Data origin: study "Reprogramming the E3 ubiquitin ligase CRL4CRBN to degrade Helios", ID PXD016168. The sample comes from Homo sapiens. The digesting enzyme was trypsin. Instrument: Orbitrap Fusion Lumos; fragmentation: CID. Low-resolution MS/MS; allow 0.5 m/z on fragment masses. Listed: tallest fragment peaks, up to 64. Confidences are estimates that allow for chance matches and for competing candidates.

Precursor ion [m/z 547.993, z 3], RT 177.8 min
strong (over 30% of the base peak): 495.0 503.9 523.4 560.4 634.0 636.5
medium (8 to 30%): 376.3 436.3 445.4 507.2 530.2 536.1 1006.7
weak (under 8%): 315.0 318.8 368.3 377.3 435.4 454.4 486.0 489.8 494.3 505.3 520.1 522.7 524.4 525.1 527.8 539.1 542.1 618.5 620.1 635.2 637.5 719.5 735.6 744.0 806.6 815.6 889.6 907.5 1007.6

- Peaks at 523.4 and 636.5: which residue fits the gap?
  The residue mass of leucine or isoleucine (L/I) is 113.1, which matches the gap of 113.1.

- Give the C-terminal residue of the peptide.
  Lysine [K].

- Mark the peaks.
  376.3 = y1, 523.4 = y2, 636.5 = y3, 318.8 = y3^2+, 735.6 = y4, 719.5 = b4, 907.5 = b6, 454.4 = b6^2+, 1006.7 = b7, 503.9 = b7^2+, 560.4 = b8^2+, 634.0 = b9^2+, 618.5 = y3-H2O, 889.6 = b6-H2O, 445.4 = b6-H2O^2+, 495.0 = b7-H2O^2+, 377.3 = y1 iso1, 524.4 = y2 iso1, 637.5 = y3 iso1, 1007.6 = b7 iso1

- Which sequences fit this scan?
  1) [+229.1629]-NFEVSTVIFK[+229.1629] (prob. 99%)

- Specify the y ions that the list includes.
  y1, y2, y3 and y4.